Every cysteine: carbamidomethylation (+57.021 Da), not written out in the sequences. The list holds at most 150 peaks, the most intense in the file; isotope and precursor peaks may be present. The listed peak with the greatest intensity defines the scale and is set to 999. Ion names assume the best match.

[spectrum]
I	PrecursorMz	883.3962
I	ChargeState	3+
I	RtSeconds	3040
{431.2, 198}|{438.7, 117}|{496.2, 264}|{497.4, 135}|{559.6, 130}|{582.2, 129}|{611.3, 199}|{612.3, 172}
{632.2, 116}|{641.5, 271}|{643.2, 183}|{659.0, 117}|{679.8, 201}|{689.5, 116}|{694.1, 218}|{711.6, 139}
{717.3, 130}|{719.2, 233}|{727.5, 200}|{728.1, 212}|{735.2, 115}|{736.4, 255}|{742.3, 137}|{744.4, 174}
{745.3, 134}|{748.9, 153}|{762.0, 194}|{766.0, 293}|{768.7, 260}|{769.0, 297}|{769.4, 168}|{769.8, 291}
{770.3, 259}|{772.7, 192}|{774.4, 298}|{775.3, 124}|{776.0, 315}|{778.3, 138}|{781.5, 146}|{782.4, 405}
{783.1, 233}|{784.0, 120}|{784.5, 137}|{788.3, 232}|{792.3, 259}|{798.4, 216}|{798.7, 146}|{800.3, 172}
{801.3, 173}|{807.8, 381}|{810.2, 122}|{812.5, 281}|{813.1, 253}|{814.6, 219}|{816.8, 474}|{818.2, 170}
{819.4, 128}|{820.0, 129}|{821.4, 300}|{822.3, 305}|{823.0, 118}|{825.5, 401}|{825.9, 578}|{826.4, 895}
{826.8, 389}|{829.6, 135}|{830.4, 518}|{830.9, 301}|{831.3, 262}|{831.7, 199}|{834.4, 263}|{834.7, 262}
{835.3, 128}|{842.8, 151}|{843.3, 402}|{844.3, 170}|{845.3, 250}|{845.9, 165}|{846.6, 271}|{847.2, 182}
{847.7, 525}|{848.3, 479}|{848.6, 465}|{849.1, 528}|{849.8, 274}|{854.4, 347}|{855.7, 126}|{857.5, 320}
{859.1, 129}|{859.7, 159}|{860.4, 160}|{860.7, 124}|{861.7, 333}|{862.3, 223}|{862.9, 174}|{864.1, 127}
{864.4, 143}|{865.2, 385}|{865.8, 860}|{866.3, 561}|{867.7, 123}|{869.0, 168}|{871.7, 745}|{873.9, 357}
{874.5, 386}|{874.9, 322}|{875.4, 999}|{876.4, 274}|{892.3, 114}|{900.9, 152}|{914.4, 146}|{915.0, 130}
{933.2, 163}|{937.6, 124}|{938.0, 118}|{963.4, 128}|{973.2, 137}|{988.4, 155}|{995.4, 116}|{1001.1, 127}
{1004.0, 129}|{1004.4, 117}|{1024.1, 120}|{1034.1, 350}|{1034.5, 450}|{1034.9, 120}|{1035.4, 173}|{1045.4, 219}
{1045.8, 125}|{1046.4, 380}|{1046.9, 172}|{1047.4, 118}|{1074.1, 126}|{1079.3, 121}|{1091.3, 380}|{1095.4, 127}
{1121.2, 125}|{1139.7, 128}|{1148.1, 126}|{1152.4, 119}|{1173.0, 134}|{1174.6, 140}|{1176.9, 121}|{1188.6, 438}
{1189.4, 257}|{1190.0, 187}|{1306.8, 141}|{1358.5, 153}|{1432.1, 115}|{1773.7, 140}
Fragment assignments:
y4 496.2
y5 611.3
y6 774.4
y7 875.4
y8 988.4
y9 1045.4
y13^2+ 784.5
y19^3+ 782.4
y21^3+ 854.4
b7 864.4
b11 1358.5
b11^2+ 679.8
b14^2+ 830.4
b16^2+ 937.6
b20^2+ 1188.6
y6 M+1 775.3
y7 M+1 876.4
Proposed peptide: STDFQERESYDMLGITYDSHPR isolated at M+1
Estimated probability: 0.55
Close rivals: nothing close

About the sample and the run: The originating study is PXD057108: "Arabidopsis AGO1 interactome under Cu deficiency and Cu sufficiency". Derived from Arabidopsis thaliana. The study searches for proteins interacting with ARGONAUTE 1 (AGO1) in Arabidopsis seedlings grown under copper deficiency or copper sufficiency. Twin-Strep-tagged AGO1 complexes from independent transgenic lines were affinity purified and identified by tandem MS, with a TST-GFP line as a control for nonspecific binding. Recorded for this sample: strain: Col-0; material: seedlings; time: 12 days growth; extract: Strep-Tactin affinity purification of TST-AGO1 complexes. The sample was digested using trypsin. Setup: Orbitrap Fusion, CID. Fragment masses are of low resolution, good to about 0.5 m/z.